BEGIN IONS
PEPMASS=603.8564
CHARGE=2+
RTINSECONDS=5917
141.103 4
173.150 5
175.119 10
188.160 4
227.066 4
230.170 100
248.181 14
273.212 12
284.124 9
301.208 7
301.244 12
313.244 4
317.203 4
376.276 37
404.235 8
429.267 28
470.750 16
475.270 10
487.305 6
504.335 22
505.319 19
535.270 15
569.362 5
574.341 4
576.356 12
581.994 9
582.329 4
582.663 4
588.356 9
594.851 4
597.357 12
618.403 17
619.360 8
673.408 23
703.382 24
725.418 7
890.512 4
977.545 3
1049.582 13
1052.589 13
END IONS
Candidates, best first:
1. (tmt)-SSALDQK(tmt): very strong
Monoisotopic mass: 1205.7021 Da | Precursor mass error: -3.2 ppm | Share of listed intensity explained: 45% | Bonds covered: 6 of 6 | Source protein: Msx2-interacting protein (SPEN, Q96T58) | Protein positions: 910-916 | Observed mass: 1205.698 Da
Fragment assignments:
  230.170 cleaved tag
  317.203 b(1)
  376.276 y(1)
  404.235 b(2)
  475.270 b(3)
  487.305 y(2)-NH3
  504.335 y(2)
  588.356 b(4)
  594.851 parent-H2O^2+
  619.360 y(3)
  703.382 b(5)
  890.512 y(6)

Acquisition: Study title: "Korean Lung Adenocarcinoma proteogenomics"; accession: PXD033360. The specimen is from Homo sapiens. Conditions of this sample: material: lung tissue; clinical group: never-smoker lung adenocarcinoma without EGFR or ALK alteration; extract: tryptic peptides, high-pH reversed-phase fraction, global proteome; fraction: 15. The proteins underwent trypsin digestion. The measurements used Q Exactive as the mass spectrometer and HCD for fragmentation.